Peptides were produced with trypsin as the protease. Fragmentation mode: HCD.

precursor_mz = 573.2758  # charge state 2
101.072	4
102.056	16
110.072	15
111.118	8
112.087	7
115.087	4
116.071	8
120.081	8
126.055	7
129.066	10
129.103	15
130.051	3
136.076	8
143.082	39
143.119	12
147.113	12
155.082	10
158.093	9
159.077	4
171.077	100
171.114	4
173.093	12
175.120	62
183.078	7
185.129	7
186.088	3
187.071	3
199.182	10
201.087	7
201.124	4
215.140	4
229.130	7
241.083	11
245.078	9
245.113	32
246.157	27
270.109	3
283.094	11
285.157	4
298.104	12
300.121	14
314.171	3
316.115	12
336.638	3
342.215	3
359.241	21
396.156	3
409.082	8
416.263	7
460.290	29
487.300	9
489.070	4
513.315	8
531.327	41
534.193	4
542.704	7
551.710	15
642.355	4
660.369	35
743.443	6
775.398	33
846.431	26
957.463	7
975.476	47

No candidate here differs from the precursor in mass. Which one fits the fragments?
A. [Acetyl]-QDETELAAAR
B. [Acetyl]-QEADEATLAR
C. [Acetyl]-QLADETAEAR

Answer: B
Ion types: b and y; matched: 4 for A, 11 for B and 4 for C.

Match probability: 99%
Assigned peaks: 171.077 -> b1, 175.120 -> y1, 975.476 -> y9, 531.327 -> y5, 143.082 -> a1, 660.369 -> y6, 775.398 -> y7, 460.290 -> y4, 246.157 -> y2, 846.431 -> y8, 359.241 -> y3, 102.056 -> imm. E, 300.121 -> b2, 298.104 -> internal EAD-H2O, 173.093 -> internal AT, 316.115 -> internal EAD, 283.094 -> b2-NH3, 155.082 -> internal AT-H2O, 245.078 -> internal DE, 158.093 -> y1-NH3, 513.315 -> y5-H2O, 112.087 -> imm. R-NH3, 957.463 -> y9-H2O, 229.130 -> y2-NH3, 183.078 -> internal EA-H2O, 201.087 -> internal EA, 185.129 -> internal LA, 101.072 -> imm. Q, 159.077 -> internal AD-CO, 642.355 -> y6-H2O, 215.140 -> internal TL, 187.071 -> internal AD, 342.215 -> y3-NH3